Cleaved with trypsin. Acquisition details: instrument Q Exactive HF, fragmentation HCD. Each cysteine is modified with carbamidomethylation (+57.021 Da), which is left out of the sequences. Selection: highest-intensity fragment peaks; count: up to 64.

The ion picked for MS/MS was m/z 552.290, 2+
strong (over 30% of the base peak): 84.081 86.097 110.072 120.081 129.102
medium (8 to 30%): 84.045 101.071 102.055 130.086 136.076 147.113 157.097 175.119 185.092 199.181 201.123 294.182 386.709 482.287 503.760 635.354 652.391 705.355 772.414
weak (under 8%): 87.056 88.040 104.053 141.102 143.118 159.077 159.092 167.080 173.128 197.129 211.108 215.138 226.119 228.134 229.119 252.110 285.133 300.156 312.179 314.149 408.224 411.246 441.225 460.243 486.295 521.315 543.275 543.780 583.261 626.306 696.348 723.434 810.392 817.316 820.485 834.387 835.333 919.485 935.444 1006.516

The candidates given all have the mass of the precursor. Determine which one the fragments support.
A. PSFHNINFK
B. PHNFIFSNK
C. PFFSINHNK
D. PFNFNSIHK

It's A: PSFHNINFK. b and y ions matched in the spectrum: 15 for A, 3 for B, 3 for C and 3 for D.

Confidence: 0.99
Assigned peaks:
Imm-L/I	86.097
y1-H2O+	129.102
Imm-H	110.072
Imm-F	120.081
Imm-K-NH3	84.081
y1+	147.113
y1-NH3+	130.086
b2+	185.092
y6+	772.414
y6++	386.709
y5+	635.354
a2+	157.097
y2+	294.182
y8++	503.760
y3+	408.224
NI internal	228.134
y8+	1006.516
b5+	583.261
b7+	810.392
Imm-N	87.056
y7+	919.485
b2-H2O+	167.080
parent-NH3++	543.780
y4+	521.315
b6+	696.348
FH internal	285.133
y7++	460.243
parent-H2O++	543.275
b3-H2O+	314.149
HN internal	252.110